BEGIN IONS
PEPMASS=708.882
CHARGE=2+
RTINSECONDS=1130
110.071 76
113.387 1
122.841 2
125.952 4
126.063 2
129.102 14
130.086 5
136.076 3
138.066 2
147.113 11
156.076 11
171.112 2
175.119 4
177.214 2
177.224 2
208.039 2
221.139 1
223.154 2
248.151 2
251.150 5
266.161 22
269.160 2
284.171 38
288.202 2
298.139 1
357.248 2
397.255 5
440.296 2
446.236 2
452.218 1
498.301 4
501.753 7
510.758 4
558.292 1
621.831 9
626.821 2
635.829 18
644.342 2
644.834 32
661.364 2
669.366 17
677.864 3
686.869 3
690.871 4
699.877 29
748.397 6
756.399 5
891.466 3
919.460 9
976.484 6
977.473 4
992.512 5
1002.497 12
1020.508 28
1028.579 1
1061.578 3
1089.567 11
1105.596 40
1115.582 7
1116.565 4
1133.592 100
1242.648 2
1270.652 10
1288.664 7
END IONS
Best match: VALRNDSYTLHK
ID confidence: very strong
Alternative assignments: -
Modified residues: none; Calculated mass: 1415.7521 Da; Explained intensity: 81%; Cleavages seen: 8 of 11; Organism: Homo sapiens; Order taken from the database: V1-A2, L3-R4, N5-D6
Peak assignments: 1133.592: b10, 110.071: immonium H, 1105.596: a10, 284.171: y2, 699.877: precursor-H2O 2+, 1020.508: b9, 266.161: y2-H2O, 635.829: b11 2+, 669.366: b6, 129.102: y1-H2O, 1002.497: b9-H2O, 147.113: y1, 1270.652: b11, 919.460: b8, 1115.582: b10-H2O, 501.753: b9-H2O 2+, 748.397: y6, 397.255: y3, 130.086: y1-NH3, 756.399: b7, 251.150: int LH, 992.512: a9, 510.758: b9 2+, 977.473: y8, 498.301: y4, 1116.565: b10-NH3, 136.076: immonium Y, 891.466: a8, 171.112: b2, 1242.648: a11, 661.364: y5, 223.154: int LH-CO, 644.342: y5-NH3, 440.296: b4, 626.821: b11-H2O 2+, 558.292: b10-H2O 2+

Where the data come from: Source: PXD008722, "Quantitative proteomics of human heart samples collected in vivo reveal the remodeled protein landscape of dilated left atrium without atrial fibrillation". Sample from Homo sapiens. The protein sample was treated with trypsin for digestion. Run on Q Exactive, fragmented with HCD.